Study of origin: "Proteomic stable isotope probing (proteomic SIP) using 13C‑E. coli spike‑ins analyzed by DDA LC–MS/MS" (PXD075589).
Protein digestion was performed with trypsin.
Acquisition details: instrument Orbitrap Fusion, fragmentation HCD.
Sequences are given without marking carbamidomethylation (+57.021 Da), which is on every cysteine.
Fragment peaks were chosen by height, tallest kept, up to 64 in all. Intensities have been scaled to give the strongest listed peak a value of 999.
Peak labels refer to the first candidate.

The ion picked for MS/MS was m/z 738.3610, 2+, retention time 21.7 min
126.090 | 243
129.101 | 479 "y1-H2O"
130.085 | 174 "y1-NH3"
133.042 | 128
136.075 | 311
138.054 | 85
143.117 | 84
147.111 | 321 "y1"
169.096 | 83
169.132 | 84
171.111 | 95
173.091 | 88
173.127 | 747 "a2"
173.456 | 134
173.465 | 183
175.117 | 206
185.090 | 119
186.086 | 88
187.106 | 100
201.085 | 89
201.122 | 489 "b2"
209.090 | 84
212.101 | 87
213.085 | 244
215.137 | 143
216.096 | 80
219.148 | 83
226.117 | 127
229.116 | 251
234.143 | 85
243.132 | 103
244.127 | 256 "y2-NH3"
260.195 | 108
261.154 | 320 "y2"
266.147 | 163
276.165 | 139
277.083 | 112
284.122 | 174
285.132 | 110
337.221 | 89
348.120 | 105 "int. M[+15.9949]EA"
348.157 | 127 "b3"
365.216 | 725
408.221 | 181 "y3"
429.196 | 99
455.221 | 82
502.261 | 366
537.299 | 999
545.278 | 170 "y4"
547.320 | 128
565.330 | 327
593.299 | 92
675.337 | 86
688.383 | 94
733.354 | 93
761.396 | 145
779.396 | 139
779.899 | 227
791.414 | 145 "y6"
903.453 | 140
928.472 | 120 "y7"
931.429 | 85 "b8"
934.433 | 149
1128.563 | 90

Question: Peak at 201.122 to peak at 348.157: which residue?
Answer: The spacing of 147.035 matches methionine (M) with oxidation, whose residue mass is 147.035.

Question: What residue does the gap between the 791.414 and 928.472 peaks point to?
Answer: The two peaks differ by 137.058; this matches histidine (H), residue mass 137.059.

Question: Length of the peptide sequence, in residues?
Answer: It has 12 residues.

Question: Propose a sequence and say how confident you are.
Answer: SIM[+15.9949]EAHFVHFNK (0.99)

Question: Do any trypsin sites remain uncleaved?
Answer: Zero.